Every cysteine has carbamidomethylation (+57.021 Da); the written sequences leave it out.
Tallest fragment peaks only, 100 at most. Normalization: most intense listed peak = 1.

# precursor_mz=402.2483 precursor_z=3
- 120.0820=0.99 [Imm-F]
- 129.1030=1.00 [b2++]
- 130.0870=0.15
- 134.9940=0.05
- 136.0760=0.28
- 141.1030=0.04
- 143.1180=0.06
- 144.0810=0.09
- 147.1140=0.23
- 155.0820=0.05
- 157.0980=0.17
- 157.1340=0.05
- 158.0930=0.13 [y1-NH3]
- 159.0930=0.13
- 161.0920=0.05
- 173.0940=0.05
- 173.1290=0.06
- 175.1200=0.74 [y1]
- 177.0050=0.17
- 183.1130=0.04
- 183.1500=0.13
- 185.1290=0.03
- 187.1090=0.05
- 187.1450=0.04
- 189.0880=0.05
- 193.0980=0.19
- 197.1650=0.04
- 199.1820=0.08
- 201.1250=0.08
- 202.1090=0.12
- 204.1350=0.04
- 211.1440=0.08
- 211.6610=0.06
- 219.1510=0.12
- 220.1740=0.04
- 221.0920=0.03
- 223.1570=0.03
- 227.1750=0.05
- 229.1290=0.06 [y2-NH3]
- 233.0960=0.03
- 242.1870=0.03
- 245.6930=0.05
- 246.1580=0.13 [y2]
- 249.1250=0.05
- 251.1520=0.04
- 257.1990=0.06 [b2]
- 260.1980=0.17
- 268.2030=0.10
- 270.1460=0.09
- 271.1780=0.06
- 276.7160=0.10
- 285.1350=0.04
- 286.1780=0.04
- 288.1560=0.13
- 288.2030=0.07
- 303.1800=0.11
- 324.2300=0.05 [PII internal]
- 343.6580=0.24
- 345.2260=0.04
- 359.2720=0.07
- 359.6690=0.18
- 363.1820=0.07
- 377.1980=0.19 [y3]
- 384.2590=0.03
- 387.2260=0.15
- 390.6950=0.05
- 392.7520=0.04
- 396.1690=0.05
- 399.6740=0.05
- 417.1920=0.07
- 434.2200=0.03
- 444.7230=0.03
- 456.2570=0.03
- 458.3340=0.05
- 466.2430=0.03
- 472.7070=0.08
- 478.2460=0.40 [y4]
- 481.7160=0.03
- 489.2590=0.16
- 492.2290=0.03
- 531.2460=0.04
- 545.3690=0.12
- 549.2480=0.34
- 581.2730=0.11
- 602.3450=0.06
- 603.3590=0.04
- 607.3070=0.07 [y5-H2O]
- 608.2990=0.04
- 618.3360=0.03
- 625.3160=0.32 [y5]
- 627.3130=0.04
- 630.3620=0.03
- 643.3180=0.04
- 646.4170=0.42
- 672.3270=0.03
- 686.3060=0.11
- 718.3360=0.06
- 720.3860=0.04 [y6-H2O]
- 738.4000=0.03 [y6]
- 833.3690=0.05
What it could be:
* KKPIIFTMAR	weak, 50%
* KKPILFTMAR	weak, 50%
Observed mass: 1203.723 Da

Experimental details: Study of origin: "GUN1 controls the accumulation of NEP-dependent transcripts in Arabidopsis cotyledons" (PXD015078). The sample is from Arabidopsis thaliana. Recorded for this sample: strain: Col-0; genotype: wild type; material: seedlings (cotyledons); treatment: lincomycin; time: 6 days after sowing; extract: soluble protein fraction. The digest was prepared with trypsin. The measurements were made on Q Exactive.